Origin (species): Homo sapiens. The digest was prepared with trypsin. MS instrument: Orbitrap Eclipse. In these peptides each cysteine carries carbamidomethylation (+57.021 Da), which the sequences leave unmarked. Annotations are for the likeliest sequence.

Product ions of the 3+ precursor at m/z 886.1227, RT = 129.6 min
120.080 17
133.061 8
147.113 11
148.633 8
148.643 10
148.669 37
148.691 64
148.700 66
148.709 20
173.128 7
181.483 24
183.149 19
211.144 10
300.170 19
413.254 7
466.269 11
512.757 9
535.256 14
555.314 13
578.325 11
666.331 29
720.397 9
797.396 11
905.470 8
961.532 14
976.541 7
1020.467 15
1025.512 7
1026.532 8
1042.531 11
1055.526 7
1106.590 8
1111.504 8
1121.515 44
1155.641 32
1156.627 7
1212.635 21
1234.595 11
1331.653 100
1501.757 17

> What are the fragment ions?
y(1) +K = 147.113; y(4) +QEM = 535.256; y(8) = 1020.467; y(9) +T = 1121.515; y(10) +I = 1234.595; y(11) +P = 1331.653; y(11)^2+ = 666.331; y(13) +GL = 1501.757; b(2) +LW = 300.170; b(3) +L = 413.254; b(9) = 1042.531; b(11) +LG = 1212.635; internal LP-CO = 183.149; internal LP = 211.144

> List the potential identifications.
1. LWLAEAEQTLGLPITDEQIQEMK (0.99)

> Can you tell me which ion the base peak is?
You are looking at y(11) at m/z 1331.653, which corresponds to the last 11 residues (PITDEQIQEMK), charge 1+.

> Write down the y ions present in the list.
y1, y4, y8, y9, y10, y11 and y13.

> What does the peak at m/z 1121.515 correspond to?
For m/z 1121.515, the assignment is y(9): the last 9 residues (TDEQIQEMK), charge 1+.

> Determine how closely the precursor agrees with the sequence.
A theoretical m/z of 886.1228 puts the error at -0.1 ppm.